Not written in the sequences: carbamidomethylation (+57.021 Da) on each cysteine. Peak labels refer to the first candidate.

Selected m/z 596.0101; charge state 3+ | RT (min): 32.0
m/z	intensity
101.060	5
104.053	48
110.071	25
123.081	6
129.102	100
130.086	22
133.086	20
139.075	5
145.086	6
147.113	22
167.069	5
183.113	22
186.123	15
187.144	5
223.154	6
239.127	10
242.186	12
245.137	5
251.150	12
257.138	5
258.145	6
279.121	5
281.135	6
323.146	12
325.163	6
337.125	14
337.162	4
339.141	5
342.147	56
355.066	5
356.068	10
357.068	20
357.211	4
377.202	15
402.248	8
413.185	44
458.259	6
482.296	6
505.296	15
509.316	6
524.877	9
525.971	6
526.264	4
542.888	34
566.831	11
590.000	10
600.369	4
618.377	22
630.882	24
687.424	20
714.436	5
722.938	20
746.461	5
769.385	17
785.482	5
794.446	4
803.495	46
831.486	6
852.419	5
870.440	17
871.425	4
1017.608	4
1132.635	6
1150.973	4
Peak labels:
104.053,imm M
129.102,y1-H2O+
130.086,y1-NH3+
147.113,y1+
183.113,a2+
186.123,int GK
242.186,int LK
258.145,y2-H2O+
342.147,b3+
357.211,int LKD
377.202,y3+
402.248,y7++
413.185,b4+
458.259,int LKDT
482.296,y13+++
505.296,y4+
509.316,y9++
525.971,y14+++
526.264,b5+
566.831,y10++
590.000,p-H2O+++
600.369,y5-H2O+
618.377,y5+
630.882,y11++
687.424,y12++
714.436,y13-NH3++
722.938,y13++
769.385,b7+
785.482,y7-H2O+
803.495,y7+
852.419,b8-H2O+
870.440,b8+
1132.635,y10+
Match: (-17.03)-QVMALKDTIGKLKTEK [0.99]
PTMs: cyclisation to pyroglutamate on the N-terminus
Theoretical neutral mass: 1785.0070 Da
Explained intensity: 70%
Source protein: Outer dense fiber protein 2 (ODF2, Q5BJF6)
Location: 224-239
Organism: Homo sapiens

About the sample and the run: The sample analysed here came from Homo sapiens. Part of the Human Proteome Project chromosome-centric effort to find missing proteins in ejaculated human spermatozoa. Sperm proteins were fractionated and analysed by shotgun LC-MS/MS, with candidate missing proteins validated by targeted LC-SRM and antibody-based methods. Recorded for this sample: material: ejaculated spermatozoa. The digestion used trypsin. Fragmented using HCD.